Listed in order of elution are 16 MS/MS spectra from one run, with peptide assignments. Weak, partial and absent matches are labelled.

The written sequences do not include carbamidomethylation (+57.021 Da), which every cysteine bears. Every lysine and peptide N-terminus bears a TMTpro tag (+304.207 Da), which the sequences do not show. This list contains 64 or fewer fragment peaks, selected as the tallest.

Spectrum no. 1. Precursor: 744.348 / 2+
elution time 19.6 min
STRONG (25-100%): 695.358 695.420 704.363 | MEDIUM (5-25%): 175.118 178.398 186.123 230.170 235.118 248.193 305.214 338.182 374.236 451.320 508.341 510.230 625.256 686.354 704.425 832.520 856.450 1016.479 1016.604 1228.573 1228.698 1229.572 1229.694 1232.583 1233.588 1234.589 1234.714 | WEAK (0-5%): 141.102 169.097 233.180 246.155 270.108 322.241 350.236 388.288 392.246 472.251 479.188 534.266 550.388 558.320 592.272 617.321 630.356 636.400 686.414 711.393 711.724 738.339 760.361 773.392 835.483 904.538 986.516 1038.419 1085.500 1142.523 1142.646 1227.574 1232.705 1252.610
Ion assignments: {"695.358": "p-98^2+", "305.214": "cleaved tag", "856.450": "y_8", "1016.479": "y_9", "175.118": "y_1", "630.356": "y_6", "534.266": "b_2-98", "760.361": "b_4-98"}
Proposed peptide: S[Phospho]CPELTSGPR (90%)
Source protein: Chromatin assembly factor 1 subunit A (CHAF1A, Q13111)

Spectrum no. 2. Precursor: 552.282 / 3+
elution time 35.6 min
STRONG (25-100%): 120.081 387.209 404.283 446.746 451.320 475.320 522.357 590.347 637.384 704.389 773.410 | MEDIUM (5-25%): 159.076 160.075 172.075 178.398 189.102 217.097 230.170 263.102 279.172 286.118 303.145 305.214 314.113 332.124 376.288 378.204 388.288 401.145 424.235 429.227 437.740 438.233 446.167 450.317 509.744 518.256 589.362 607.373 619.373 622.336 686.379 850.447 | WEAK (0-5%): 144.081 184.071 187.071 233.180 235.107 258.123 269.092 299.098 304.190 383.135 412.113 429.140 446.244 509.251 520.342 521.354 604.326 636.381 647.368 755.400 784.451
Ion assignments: {"451.320": "y_1", "522.357": "y_2", "637.384": "y_3", "590.347": "b_3", "773.410": "b_5-98", "704.389": "b_4", "120.081": "imm. F", "404.283": "b_1", "475.320": "b_2", "619.373": "y_3-18", "305.214": "cleaved tag", "686.379": "b_4-18", "376.288": "a_1", "159.076": "int AD-28", "263.102": "int FD", "187.071": "int AD", "235.107": "int FD-28", "784.451": "y_4"}
Proposed peptide: VADNS[Phospho]FDAK (99%)
Source protein: Nucleolar and coiled-body phosphoprotein 1 (NOLC1, Q14978)

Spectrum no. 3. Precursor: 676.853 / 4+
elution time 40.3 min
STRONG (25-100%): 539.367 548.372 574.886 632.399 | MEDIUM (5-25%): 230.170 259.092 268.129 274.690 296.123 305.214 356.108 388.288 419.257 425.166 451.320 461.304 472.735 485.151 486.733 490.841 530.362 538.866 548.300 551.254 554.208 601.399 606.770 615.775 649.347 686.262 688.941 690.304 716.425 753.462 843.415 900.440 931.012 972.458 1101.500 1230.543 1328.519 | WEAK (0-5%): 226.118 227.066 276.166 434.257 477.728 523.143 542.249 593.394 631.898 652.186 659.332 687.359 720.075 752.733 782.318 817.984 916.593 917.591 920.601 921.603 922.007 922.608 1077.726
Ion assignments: {"539.367": "y_4^2+", "548.372": "y_2", "632.399": "y_6^2+", "574.886": "y_5^2+", "548.300": "b_2", "688.941": "y_7^2+", "451.320": "y_1", "649.347": "a_3", "274.690": "y_2^2+", "753.462": "y_8^2+", "1230.543": "b_8-98", "530.362": "y_2-18", "972.458": "b_6-98", "1101.500": "b_7-98", "305.214": "cleaved tag", "716.425": "int DAPK", "419.257": "b_1", "490.841": "y_3^2+", "601.399": "int APK", "259.092": "int EE", "1328.519": "b_8", "843.415": "b_5-98", "817.984": "y_9^2+", "1077.726": "y_4", "652.186": "int PS[Phospho]EEE", "523.143": "int EEPS[Phospho]", "659.332": "b_3-18"}
Proposed peptide: NEEPS[Phospho]EEEIDAPKPK (99%)
Source protein: Nucleolar RNA helicase 2 (DDX21, Q9NR30)

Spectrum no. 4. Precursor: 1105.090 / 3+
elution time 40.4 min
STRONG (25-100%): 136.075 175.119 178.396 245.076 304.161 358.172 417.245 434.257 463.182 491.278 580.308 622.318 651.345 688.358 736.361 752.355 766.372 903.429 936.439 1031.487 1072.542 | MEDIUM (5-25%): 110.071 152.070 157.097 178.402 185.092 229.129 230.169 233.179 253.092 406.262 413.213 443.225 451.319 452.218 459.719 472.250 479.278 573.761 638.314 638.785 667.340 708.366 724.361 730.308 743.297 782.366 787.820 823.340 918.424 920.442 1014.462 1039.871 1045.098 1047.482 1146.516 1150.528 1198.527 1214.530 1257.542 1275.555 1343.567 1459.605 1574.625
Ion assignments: {"736.361": "b_4", "175.119": "y_1", "766.372": "y_6", "434.257": "b_1", "651.345": "y_5", "136.075": "imm. Y", "417.245": "y_3", "491.278": "b_2", "903.429": "y_7", "304.161": "y_2", "1031.487": "y_8", "580.308": "y_4", "245.076": "int DE", "622.318": "b_3", "463.182": "int PSYD", "730.308": "y_12-98^2+", "920.442": "b_6", "452.218": "y_7^2+", "823.340": "y_14-98^2+", "1146.516": "y_9", "1275.555": "y_10", "110.071": "imm. H", "1574.625": "y_13-98", "787.820": "y_13-98^2+", "1257.542": "y_10-18", "708.366": "a_4", "185.092": "int PS", "573.761": "y_9^2+", "1459.605": "y_12-98", "1198.527": "b_8", "253.092": "int HD", "406.262": "a_1", "1014.462": "y_8-17", "157.097": "int PS-28"}
Proposed peptide: EGMNPSYDEY[Phospho]ADS[Phospho]DEDQHDAYLER (50%); alternatively EGMNPS[Phospho]YDEYADS[Phospho]DEDQHDAYLER (25%); alternatively EGMNPSY[Phospho]DEYADS[Phospho]DEDQHDAYLER (25%)
Source protein: FACT complex subunit SSRP1 (SSRP1, Q08945)

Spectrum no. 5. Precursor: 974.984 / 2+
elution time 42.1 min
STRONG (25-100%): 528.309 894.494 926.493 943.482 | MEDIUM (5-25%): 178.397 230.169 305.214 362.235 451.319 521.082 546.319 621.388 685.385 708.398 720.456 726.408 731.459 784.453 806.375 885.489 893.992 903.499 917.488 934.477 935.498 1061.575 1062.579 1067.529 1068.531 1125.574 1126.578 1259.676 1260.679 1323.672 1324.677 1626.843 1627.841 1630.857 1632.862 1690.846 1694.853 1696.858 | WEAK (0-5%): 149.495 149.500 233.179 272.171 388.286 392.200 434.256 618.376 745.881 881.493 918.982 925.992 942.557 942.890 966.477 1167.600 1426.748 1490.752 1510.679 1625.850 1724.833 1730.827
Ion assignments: {"528.309": "b_3-98", "362.235": "b_1", "1062.579": "y_7-64 M+1", "451.319": "y_1", "1126.578": "y_7 M+1", "1125.574": "y_7", "1061.575": "y_7-64", "305.214": "cleaved tag", "784.453": "y_4", "621.388": "y_3-64", "1259.676": "y_9-64", "726.408": "b_5-98", "806.375": "b_5-18", "1323.672": "y_9", "685.385": "y_3", "720.456": "y_4-64", "1067.529": "b_8-98", "925.992": "p-98^2+"}
Proposed peptide: GPS[Phospho]PTPEDVSM[Oxidation]K (95%)
Source protein: G2/mitotic-specific cyclin-B2 (CCNB2, O95067)

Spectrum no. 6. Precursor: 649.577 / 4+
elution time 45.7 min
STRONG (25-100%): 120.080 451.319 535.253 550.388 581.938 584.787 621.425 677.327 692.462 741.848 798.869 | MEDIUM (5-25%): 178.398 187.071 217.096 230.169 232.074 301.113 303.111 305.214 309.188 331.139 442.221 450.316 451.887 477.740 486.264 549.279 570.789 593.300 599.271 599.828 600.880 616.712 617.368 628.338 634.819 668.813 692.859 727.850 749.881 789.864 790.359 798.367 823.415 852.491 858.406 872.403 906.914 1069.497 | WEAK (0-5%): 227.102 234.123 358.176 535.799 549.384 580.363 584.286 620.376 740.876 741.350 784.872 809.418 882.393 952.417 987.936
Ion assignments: {"451.319": "y_1", "798.869": "b_12^2+", "550.388": "y_2", "741.848": "b_11^2+", "584.787": "b_8^2+", "621.425": "y_3", "535.253": "b_7^2+", "692.462": "y_4", "677.327": "b_10^2+", "120.080": "imm. F", "617.368": "b_3-98", "749.881": "b_12-98^2+", "872.403": "b_13^2+", "852.491": "y_5", "692.859": "b_11-98^2+", "599.828": "b_9-98^2+", "303.111": "int CAA", "309.188": "b_3-98^2+", "477.740": "b_6^2+", "790.359": "b_12-17^2+", "187.071": "int AD", "442.221": "b_5^2+", "823.415": "b_13-98^2+", "668.813": "b_10-17^2+", "232.074": "int CA", "301.113": "int GEN", "305.214": "cleaved tag", "628.338": "b_10-98^2+", "1069.497": "b_7", "486.264": "b_7-98^2+", "789.864": "b_12-18^2+", "358.176": "b_3^2+", "987.936": "b_15^2+", "535.799": "b_8-98^2+", "952.417": "b_14^2+"}
Proposed peptide: RSS[Phospho]PAADVQGENFCAAVK (85%); alternatively RS[Phospho]SPAADVQGENFCAAVK (15%)
Source protein: Leukocyte immunoglobulin-like receptor subfamily B member 4 (LILRB4, Q8NHJ6)

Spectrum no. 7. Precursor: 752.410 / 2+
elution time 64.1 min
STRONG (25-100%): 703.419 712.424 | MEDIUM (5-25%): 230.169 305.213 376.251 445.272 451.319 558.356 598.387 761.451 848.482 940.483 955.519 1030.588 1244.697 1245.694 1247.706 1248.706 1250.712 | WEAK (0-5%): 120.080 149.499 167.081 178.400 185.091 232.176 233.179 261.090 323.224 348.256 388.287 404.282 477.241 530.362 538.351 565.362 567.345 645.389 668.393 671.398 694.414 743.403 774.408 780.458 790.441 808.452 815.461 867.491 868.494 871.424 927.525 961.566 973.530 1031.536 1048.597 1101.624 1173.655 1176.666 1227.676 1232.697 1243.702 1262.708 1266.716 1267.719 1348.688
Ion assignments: {"703.419": "p-98^2+", "451.319": "y_1", "848.482": "y_4", "376.251": "b_1", "445.272": "b_2-98", "598.387": "y_2", "558.356": "b_3-98", "1030.588": "y_6-98", "305.213": "cleaved tag", "761.451": "y_3", "955.519": "b_6-98", "961.566": "y_5", "645.389": "b_4-98", "808.452": "b_5-98", "120.080": "imm. F", "348.256": "a_1", "743.403": "p-18^2+"}
Proposed peptide: AS[Phospho]ISYFK (99%)
Source protein: SWI/SNF-related matrix-associated actin-dependent regulator of chromatin subfamily A containing DEAD/H box 1 (SMARCAD1, Q9H4L7)

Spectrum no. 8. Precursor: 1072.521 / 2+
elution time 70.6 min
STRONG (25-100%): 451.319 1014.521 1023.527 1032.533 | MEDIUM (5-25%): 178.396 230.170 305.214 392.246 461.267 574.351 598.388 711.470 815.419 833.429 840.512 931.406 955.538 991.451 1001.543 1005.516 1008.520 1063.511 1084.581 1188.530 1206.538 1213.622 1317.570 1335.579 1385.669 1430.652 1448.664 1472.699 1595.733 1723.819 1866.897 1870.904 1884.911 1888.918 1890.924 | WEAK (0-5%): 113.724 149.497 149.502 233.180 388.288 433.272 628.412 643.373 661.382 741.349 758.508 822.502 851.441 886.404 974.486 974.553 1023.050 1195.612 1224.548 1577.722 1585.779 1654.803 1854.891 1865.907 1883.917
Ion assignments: {"1023.527": "p-98^2+", "451.319": "y_1", "598.388": "y_2", "840.512": "y_4", "1213.622": "y_7", "305.214": "cleaved tag", "461.267": "b_2-98", "711.470": "y_3", "574.351": "b_3-98", "392.246": "b_1", "1472.699": "y_10", "955.538": "y_5", "833.429": "b_6-98", "1385.669": "y_9", "1084.581": "y_6", "1063.511": "p-18^2+", "1206.538": "b_9-98", "1335.579": "b_10-98", "1595.733": "b_12-98", "1448.664": "b_11-98", "931.406": "b_6", "661.382": "b_4-98", "1654.803": "y_12-98", "1585.779": "y_11", "1195.612": "y_7-18", "822.502": "y_4-18", "741.349": "b_4-18"}
Proposed peptide: SS[Phospho]LSGDEEDELFK (98%)
Source protein: FK506-binding protein 15 (FKBP15, Q5T1M5)

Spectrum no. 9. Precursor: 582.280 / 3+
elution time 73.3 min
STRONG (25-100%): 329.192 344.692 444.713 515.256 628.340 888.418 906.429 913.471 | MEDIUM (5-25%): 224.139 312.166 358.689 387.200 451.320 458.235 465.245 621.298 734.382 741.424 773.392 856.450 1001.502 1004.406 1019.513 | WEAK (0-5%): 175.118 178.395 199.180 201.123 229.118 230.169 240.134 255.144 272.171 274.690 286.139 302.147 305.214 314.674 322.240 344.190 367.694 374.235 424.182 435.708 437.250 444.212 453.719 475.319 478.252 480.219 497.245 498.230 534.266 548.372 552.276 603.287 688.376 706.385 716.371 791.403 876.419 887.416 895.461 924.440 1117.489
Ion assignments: {"515.256": "y_5", "628.340": "y_6", "906.429": "b_6-98", "913.471": "y_9", "329.192": "y_3", "1004.406": "b_6", "465.245": "b_1", "741.424": "y_7", "621.298": "b_3-98", "856.450": "y_8", "458.235": "y_4", "312.166": "y_3-17", "1019.513": "b_7-98", "734.382": "b_4-98", "255.144": "y_2-17", "175.118": "y_1", "498.230": "y_5-17", "1117.489": "b_7", "201.123": "int DL-28", "305.214": "cleaved tag", "272.171": "y_2", "286.139": "int LGD", "437.250": "a_1", "552.276": "b_2", "895.461": "y_9-18", "497.245": "y_5-18", "229.118": "int DL", "791.403": "b_5-98", "534.266": "b_2-18", "314.674": "y_6^2+"}
Proposed peptide: CSS[Phospho]LGDLLGEGPR (95%)
Source protein: Pleckstrin homology domain-containing family O member 2 (PLEKHO2, Q8TD55)

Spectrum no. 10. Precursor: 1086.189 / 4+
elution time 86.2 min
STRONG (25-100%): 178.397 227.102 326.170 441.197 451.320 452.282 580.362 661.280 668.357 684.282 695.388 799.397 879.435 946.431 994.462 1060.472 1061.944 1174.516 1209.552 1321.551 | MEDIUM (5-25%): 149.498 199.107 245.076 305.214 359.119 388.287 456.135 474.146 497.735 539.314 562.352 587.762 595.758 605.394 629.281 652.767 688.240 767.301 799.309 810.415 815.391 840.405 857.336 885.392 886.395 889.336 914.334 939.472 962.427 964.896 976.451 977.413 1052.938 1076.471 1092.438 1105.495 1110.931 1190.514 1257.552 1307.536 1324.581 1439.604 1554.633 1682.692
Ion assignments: {"451.320": "y_1", "994.462": "y_6-98", "227.102": "int PE", "1061.944": "y_17-98^2+", "441.197": "int PEVD", "580.362": "y_2", "668.357": "b_3", "695.388": "y_3", "1321.551": "b_8", "946.431": "b_5", "452.282": "b_1", "799.397": "b_4", "326.170": "int DLP", "1209.552": "y_8-98", "1060.472": "b_6", "879.435": "y_5-98", "1174.516": "b_7", "199.107": "int PE-28", "1110.931": "y_17^2+", "810.415": "y_4", "977.413": "y_5", "1092.438": "y_6", "305.214": "cleaved tag", "1554.633": "y_11-98", "1307.536": "y_8", "539.314": "b_2", "562.352": "y_2-18", "1257.552": "b_8-64", "1324.581": "y_9-98", "359.119": "int GGDE", "245.076": "int DE", "1439.604": "y_10-98", "1682.692": "y_13-98", "497.735": "y_6-98^2+"}
Proposed peptide: FSEMM[Oxidation]NNM[Oxidation]GGDEDVDLPEVDGADDDSQDS[Phospho]DDEK (55%); alternatively FSEM[Oxidation]MNNM[Oxidation]GGDEDVDLPEVDGADDDSQDS[Phospho]DDEK (30%); alternatively FSEM[Oxidation]M[Oxidation]NNMGGDEDVDLPEVDGADDDSQDS[Phospho]DDEK (15%)
Source protein: Prostaglandin E synthase 3 (PTGES3, Q15185)

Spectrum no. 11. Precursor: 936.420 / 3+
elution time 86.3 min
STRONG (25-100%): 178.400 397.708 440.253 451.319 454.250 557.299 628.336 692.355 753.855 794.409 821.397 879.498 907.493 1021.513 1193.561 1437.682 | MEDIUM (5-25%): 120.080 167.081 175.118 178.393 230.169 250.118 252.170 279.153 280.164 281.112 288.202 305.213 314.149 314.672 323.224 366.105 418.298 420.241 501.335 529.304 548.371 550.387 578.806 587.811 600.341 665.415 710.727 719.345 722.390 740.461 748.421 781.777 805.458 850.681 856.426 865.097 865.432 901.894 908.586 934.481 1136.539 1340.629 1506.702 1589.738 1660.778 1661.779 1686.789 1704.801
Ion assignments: {"628.336": "b_3", "907.493": "b_6-98", "1193.561": "y_11", "397.708": "b_5-98^2+", "1437.682": "y_13", "1021.513": "y_9", "454.250": "b_6-98^2+", "557.299": "b_2", "753.855": "y_14-98^2+", "794.409": "b_5-98", "692.355": "y_6", "821.397": "y_7", "1340.629": "y_12", "1136.539": "y_10", "420.241": "b_1", "120.080": "imm. F", "314.672": "b_3^2+", "288.202": "y_2", "279.153": "b_2^2+", "600.341": "a_3", "175.118": "y_1", "934.481": "y_8", "1506.702": "y_14-98", "901.894": "y_16^2+", "719.345": "y_13^2+", "1704.801": "y_16-98", "366.105": "int PTS[Phospho]", "305.213": "cleaved tag", "529.304": "a_2"}
Proposed peptide: DHAPS[Phospho]IPTS[Phospho]PFGDSLESSTELR (98%)
Source protein: Microtubule cross-linking factor 1 (MTCL1, Q9Y4B5)

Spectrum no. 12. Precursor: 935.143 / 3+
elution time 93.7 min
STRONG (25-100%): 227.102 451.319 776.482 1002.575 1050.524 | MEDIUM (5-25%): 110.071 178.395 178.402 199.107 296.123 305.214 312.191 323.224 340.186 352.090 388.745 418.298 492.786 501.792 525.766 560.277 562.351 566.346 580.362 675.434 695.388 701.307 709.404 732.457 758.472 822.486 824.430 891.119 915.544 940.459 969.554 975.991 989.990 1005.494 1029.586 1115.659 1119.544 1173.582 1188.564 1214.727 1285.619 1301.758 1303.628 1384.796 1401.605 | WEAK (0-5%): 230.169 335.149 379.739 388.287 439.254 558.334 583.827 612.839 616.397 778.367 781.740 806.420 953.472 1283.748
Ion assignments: {"776.482": "b_5", "1002.575": "b_7", "451.319": "y_1", "227.102": "int PE", "1050.524": "y_6", "1115.659": "b_8", "701.307": "y_9^2+", "675.434": "b_4", "1119.544": "y_7-98", "824.430": "y_4", "560.277": "y_7-98^2+", "566.346": "y_2", "695.388": "y_3", "1214.727": "b_9", "340.186": "int PEI", "1401.605": "y_9", "562.351": "b_3", "1303.628": "y_9-98", "525.766": "y_6^2+", "758.472": "b_5-18", "199.107": "int TP", "352.090": "int PSS[Phospho]", "418.298": "b_1", "305.214": "cleaved tag", "1384.796": "b_11-18", "312.191": "int LTP", "1301.758": "b_10", "953.472": "y_5", "439.254": "int PEIV", "1283.748": "b_10-18", "806.420": "y_4-18"}
Proposed peptide: LGSLTPEIVSTPSS[Phospho]PEEEDK (90%); alternatively LGSLTPEIVSTPS[Phospho]SPEEEDK (5%)
Source protein: UBX domain-containing protein 2B (UBXN2B, Q14CS0)

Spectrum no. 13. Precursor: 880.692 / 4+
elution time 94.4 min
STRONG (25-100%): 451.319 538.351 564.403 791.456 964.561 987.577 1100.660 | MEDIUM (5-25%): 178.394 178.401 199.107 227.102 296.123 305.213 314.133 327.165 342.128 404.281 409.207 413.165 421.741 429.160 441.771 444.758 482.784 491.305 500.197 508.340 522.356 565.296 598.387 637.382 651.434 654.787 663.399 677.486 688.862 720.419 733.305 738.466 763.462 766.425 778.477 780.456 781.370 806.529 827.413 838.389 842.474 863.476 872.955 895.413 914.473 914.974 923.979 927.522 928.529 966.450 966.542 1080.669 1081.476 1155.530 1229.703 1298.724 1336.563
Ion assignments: {"451.319": "y_1", "538.351": "y_2", "791.456": "b_6", "987.577": "b_8", "964.561": "y_6", "1100.660": "b_9", "738.466": "y_4", "342.128": "int PED", "296.123": "int SPE-18", "482.784": "y_6^2+", "227.102": "int PE", "651.434": "y_3", "314.133": "int SPE", "413.165": "int PEDA", "720.419": "b_5", "1229.703": "b_10", "429.160": "int SPED", "1298.724": "b_11-98", "199.107": "int PE-28", "763.462": "a_6", "688.862": "y_10^2+", "305.213": "cleaved tag", "663.399": "b_4", "327.165": "int TGAP"}
Proposed peptide: SLGTGAPVIES[Phospho]PYGETISPEDAPESISK (75%); alternatively SLGTGAPVIESPYGETIS[Phospho]PEDAPESISK (10%)
Source protein: Cleavage stimulation factor subunit 2 (CSTF2, P33240)

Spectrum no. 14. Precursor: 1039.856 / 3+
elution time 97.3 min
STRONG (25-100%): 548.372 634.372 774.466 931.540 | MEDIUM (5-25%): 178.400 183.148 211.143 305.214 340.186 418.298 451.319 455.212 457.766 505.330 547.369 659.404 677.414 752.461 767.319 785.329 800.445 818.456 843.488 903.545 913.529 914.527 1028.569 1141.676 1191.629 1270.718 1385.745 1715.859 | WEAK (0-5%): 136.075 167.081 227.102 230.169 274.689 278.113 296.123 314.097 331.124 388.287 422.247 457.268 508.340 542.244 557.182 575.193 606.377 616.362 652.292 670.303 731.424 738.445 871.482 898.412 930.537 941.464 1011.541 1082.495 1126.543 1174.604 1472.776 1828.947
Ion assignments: {"548.372": "y_2", "931.540": "b_6", "774.466": "y_4", "634.372": "b_3", "818.456": "b_5", "914.527": "y_6-98", "913.529": "b_6-18", "903.545": "a_6", "1141.676": "b_8", "843.488": "y_5-98", "455.212": "int PIED", "418.298": "b_1", "800.445": "b_5-18", "1270.718": "b_9", "1028.569": "y_7-98", "451.319": "y_1", "340.186": "int PIE", "1191.629": "y_8-98", "1385.745": "b_10", "505.330": "b_2", "183.148": "int LP-28", "1715.859": "b_13", "659.404": "y_3-18", "457.766": "y_6-98^2+", "677.414": "y_3", "211.143": "int LP", "305.214": "cleaved tag", "606.377": "a_3", "331.124": "int DSQ", "274.689": "y_2^2+", "227.102": "int EP", "670.303": "int PIEDSQ", "1126.543": "y_7", "941.464": "y_5", "278.113": "int YN", "1828.947": "b_14", "542.244": "int PIEDS", "1472.776": "b_11", "422.247": "y_5-98^2+", "731.424": "b_4", "616.362": "b_3-18", "136.075": "imm. Y"}
Proposed peptide: LSEPSLPIEDSQDLYNAS[Phospho]PEPK (99%)
Source protein: Claspin (CLSPN, Q9HAW4)

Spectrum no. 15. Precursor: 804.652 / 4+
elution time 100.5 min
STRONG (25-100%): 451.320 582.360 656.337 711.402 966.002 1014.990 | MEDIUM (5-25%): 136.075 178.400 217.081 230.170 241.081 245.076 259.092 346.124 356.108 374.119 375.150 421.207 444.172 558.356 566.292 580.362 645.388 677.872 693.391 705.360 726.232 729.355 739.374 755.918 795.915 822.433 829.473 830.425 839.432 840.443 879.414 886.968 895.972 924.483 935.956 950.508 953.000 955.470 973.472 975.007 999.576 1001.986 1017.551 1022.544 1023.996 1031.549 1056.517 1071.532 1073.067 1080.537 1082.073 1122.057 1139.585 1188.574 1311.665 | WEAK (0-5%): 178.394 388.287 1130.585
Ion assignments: {"451.320": "y_1", "582.360": "y_2", "1014.990": "b_15-18^2+", "711.402": "y_3", "656.337": "b_8^2+", "879.414": "b_12-18^2+", "795.915": "b_11-98^2+", "729.355": "b_3", "245.076": "int DE", "975.007": "b_15-98^2+", "1071.532": "b_16-18^2+", "217.081": "int ES", "935.956": "b_13-18^2+", "955.470": "y_5", "973.472": "b_14^2+", "1056.517": "y_6", "1031.549": "b_16-98^2+", "840.443": "y_4", "924.483": "b_14-98^2+", "739.374": "b_10-98^2+", "259.092": "int EE", "566.292": "b_2", "346.124": "int TDE", "1139.585": "b_18-98^2+", "241.081": "int EE-18", "374.119": "int DEE", "1188.574": "b_18^2+", "693.391": "y_3-18", "822.433": "y_4-18", "895.972": "b_13-98^2+", "839.432": "b_12-98^2+", "1023.996": "b_15^2+", "1122.057": "b_17-18^2+", "136.075": "imm. Y", "1082.073": "b_17-98^2+", "1311.665": "b_8", "1080.537": "b_16^2+", "356.108": "int DEE-18"}
Proposed peptide: TCYPLESRPS[Phospho]LSLGTITDEEMK (95%)
Source protein: Nuclear mitotic apparatus protein 1 (NUMA1, Q14980)

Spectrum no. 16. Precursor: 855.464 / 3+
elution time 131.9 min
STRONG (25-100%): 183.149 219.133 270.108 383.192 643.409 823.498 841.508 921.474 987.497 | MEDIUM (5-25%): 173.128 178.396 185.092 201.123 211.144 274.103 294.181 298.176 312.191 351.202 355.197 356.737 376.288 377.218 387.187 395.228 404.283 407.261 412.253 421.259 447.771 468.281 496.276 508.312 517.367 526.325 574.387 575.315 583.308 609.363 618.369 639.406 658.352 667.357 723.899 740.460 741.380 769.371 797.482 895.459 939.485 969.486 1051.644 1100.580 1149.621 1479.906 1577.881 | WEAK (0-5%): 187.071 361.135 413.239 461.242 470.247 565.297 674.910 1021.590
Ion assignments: {"921.474": "b_6-18", "270.108": "int PGD", "643.409": "b_4-98", "987.497": "y_10", "383.192": "int LPGD", "219.133": "y_2", "841.508": "b_6-98", "183.149": "int PL-28", "939.485": "b_6", "404.283": "b_1", "496.276": "int PGDLL", "517.367": "b_2", "294.181": "int TPL-18", "526.325": "int PLTTL", "211.144": "int PL", "312.191": "int TPL", "274.103": "int SGE", "969.486": "y_10-18", "583.308": "int PGDLLS", "639.406": "int PLTTLL", "1149.621": "b_8", "1479.906": "b_12-98", "1051.644": "b_8-98", "574.387": "b_3", "387.187": "y_4-18", "1100.580": "y_11", "201.123": "y_2-18", "741.380": "b_4", "376.288": "a_1", "1577.881": "b_12", "740.460": "b_5-98", "187.071": "int GE", "361.135": "int SGES", "413.239": "int TPLT"}
Proposed peptide: VIGS[Phospho]PTPLTTLLPGDLLSGESL (90%)
Source protein: Trinucleotide repeat-containing gene 6C protein (TNRC6C, Q9HCJ0)

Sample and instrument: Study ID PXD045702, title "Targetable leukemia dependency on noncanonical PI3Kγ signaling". The sample analysed here came from Homo sapiens. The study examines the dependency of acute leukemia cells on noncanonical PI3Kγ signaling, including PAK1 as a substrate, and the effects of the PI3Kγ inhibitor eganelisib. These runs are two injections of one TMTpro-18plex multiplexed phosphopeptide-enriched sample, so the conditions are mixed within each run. Recorded for this sample: extract: phosphopeptide enrichment (Fe-NTA). The proteins had been digested by trypsin. Fragmentation: HCD; instrument: Orbitrap Fusion Lumos.